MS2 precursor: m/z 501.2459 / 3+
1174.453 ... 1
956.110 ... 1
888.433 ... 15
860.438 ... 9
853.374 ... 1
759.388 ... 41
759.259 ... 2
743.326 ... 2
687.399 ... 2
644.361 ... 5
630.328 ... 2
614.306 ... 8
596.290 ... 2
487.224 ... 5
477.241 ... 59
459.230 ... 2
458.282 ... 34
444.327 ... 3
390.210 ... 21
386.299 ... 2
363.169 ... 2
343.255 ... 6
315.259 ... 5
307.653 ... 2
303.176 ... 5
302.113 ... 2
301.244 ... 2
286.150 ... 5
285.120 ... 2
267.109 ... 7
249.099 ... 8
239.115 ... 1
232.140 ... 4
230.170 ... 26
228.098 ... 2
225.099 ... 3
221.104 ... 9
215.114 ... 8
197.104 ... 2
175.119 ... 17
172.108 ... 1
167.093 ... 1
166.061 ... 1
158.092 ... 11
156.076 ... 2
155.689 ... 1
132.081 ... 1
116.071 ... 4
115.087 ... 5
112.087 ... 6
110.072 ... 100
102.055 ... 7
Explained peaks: 102.06 is imm E; 110.07 is imm H; 112.09 is imm R-NH3; 158.09 is y1-NH3; 175.12 is y1; 197.10 is int. HS-CO; 215.11 is y2-NH3; 225.10 is int. HS; 230.17 is whole tag; 232.14 is y2; 239.12 is int. EH-CO; 249.10 is int. EH-H2O; 267.11 is int. EH; 286.15 is y3-NH3; 302.11 is int. DW; 303.18 is y3; 307.65 is y6^2; 315.26 is a1; 343.26 is b1; 363.17 is y7-H2O^2; 390.21 is y4; 458.28 is b2; 459.23 is y5-H2O; 477.24 is y5; 596.29 is y6-H2O; 614.31 is y6; 644.36 is b3; 759.39 is b4; 860.44 is a5; 888.43 is b5
Candidates, best first:
1. (tmt)-LDWDEHSSAGR (99%)
PTMs: a TMT 6/10/11-plex tag on the N-terminus | Elemental formula: C61[13C]4H97N18[15N]O22 | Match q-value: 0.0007

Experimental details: Organism(s): Homo sapiens. Conditions of this sample: material: lysate mix of HEK293, K-562, HepG2 cells and placenta; method: kinobeads pull-down, TMT labelled. The proteins had been digested by trypsin.